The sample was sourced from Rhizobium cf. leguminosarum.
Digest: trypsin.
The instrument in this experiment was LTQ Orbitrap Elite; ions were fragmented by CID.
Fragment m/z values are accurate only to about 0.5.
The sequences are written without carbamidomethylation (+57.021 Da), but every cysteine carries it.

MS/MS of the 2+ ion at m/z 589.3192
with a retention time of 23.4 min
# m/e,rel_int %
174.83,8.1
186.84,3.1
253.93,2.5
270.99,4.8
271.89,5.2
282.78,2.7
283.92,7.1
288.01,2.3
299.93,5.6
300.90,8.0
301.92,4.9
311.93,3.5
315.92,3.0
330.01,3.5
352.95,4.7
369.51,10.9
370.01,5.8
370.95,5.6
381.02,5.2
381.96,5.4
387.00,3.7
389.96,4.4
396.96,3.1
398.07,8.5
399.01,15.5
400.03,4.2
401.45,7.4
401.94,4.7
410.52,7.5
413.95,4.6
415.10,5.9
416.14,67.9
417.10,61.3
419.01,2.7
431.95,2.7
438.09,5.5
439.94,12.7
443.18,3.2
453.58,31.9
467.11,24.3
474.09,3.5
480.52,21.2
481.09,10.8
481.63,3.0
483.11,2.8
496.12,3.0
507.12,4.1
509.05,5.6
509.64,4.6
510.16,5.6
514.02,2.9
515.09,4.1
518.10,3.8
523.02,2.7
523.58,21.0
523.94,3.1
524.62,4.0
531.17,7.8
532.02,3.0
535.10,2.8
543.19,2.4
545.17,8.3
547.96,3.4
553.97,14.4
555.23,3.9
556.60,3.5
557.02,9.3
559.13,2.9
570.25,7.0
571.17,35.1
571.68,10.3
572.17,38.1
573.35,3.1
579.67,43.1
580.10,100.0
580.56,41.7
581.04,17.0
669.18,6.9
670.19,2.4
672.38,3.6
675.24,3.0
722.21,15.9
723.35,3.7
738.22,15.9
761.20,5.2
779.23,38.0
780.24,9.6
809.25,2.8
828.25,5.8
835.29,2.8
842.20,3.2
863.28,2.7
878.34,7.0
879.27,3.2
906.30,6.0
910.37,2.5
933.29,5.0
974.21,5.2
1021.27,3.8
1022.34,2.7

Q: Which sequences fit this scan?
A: EGLVGPANHVGK
ID confidence: very strong

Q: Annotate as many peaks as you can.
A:
271.89 → a3
299.93 → b3
381.02 → b4-H2O
399.01 → b4
400.03 → b4 isotope
438.09 → b5-H2O
439.94 → y4 or y9^2
535.10 → b6-H2O
553.97 → y5
580.10 → p-H2O^2
722.21 → y7
723.35 → y7 isotope
738.22 → b8
779.23 → y8
780.24 → y8 isotope
878.34 → y9
879.27 → y9 isotope

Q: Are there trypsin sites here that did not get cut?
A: No missed cleavages.

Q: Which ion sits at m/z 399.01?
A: The peak at m/z 399.01 is assigned to b4, which represents the first 4 residues (EGLV), charge 1+.

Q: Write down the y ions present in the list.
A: y5, y7, y8 and y9.

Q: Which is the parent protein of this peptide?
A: S-DNA-T family DNA segregation ATPase FtsK/SpoIIIE (GGI64_005905, A0A7Z0E5B8, Rhizobium leguminosarum), residues 765 to 776; it is shared, with other genes numbering 21.